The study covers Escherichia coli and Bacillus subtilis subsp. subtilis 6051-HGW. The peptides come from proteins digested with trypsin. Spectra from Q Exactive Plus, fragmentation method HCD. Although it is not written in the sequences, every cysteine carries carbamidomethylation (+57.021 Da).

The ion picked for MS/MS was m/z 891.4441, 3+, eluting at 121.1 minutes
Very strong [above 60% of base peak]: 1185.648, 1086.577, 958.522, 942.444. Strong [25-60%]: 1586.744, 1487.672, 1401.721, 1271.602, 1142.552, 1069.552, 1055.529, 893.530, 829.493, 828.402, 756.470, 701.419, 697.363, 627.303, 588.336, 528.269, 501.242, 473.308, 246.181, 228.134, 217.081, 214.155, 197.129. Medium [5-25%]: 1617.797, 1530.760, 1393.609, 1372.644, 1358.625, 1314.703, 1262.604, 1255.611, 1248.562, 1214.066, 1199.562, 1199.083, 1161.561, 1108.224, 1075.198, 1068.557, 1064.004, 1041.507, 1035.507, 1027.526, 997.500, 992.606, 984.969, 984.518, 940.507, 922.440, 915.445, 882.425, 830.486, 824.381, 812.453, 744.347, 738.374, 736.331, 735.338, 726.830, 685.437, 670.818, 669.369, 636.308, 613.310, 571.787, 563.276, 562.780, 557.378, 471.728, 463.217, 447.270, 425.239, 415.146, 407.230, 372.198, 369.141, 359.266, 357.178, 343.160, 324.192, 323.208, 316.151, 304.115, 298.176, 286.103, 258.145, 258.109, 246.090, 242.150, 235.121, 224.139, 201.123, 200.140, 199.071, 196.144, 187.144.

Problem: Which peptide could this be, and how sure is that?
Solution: {"TNREPVMNLSESEVQEQLDNLVK": 0.99}

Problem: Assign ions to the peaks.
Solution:
mz,ion
246.181,y2
359.266,y3
473.308,y4
588.336,y5
701.419,y6
958.522,y8
1086.577,y9
1185.648,y10
1314.703,y11
1401.721,y12
1530.760,y13
1617.797,y14
372.198,b3
501.242,b4
697.363,b6
828.402,b7
942.444,b8
471.728,b8^2+
1055.529,b9
528.269,b9^2+
1142.552,b10
571.787,b10^2+
1271.602,b11
636.308,b11^2+
1358.625,b12
1487.672,b13
744.347,b13^2+
1586.744,b14
922.440,b16^2+
1214.066,b21^2+
812.453,y7-NH3
940.507,y8-H2O
1068.557,y9-H2O
1069.552,y9-NH3
199.071,b2-NH3
463.217,b8-NH3^2+
562.780,b10-H2O^2+
563.276,b10-NH3^2+
627.303,b11-H2O^2+
670.818,b12-H2O^2+
735.338,b13-H2O^2+
669.369,a6
197.129,int. PV
200.140,int. NL-CO
201.123,int. LS
217.081,int. SE
228.134,int. NL
246.090,int. MN
258.109,int. QE
286.103,int. SES-H2O
304.115,int. SES
316.151,int. SEV
343.160,int. LDN
357.178,int. EVQ
Further peaks fit a co-eluting peptide: QIVTLTYPHIGNVGTNDADEESSQVHAQGLVIR [z=4] - b2 242.150, y5 557.378, y6 685.437, y7 756.470, y8 893.530, y9 992.606